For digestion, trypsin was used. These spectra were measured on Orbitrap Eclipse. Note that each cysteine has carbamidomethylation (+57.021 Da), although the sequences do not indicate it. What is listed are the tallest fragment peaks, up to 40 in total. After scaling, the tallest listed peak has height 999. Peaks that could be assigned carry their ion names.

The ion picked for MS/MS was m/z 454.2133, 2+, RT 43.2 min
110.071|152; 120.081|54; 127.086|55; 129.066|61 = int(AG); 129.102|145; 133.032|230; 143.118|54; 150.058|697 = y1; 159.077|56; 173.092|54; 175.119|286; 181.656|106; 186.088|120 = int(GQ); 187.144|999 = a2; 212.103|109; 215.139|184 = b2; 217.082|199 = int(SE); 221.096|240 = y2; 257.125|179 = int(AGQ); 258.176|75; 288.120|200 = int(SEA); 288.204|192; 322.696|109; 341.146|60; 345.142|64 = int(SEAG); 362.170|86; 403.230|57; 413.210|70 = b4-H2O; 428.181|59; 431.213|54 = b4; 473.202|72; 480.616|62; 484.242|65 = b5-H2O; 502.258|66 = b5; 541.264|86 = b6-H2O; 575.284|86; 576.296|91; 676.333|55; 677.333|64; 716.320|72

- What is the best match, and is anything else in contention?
  1) TISEAGQAM (confidence 0.99)

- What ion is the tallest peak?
  The peak at m/z 187.144 is assigned to a2, which represents the first 2 residues (TI), charge 1+, minus CO.

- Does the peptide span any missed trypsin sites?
  None were missed.